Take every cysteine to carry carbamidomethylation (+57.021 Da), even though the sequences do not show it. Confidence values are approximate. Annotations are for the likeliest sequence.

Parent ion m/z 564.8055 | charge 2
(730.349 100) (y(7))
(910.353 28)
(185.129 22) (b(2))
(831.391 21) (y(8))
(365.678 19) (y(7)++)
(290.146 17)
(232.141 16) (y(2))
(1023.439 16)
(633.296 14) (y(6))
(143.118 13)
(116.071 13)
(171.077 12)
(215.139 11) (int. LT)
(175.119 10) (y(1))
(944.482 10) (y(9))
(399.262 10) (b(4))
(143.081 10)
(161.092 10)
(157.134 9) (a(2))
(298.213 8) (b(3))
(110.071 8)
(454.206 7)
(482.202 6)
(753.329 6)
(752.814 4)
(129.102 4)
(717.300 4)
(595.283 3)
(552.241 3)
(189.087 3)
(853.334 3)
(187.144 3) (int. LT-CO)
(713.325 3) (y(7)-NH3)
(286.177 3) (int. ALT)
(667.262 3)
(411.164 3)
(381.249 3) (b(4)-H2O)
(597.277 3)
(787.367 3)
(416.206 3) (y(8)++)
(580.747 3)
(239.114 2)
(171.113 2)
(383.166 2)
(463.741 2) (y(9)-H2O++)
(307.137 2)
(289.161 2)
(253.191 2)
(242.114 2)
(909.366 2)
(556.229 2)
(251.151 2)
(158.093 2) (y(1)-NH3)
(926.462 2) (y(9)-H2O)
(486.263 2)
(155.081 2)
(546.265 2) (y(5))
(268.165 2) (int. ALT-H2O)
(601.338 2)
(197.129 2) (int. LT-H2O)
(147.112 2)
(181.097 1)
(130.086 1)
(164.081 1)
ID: LALTPSAQDGR
Confidence: 0.99
Close rivals: none in contention
Elemental formula: C47H81N15O17 | Precursor error: +2.6 ppm | Explained intensity: 56% | Neutral mass: 1127.596 Da | Residues whose order the peaks leave open: L1-A2, A7-D9

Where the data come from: The material is from Homo sapiens. The digesting enzyme was trypsin. The peptide ions were fragmented by HCD.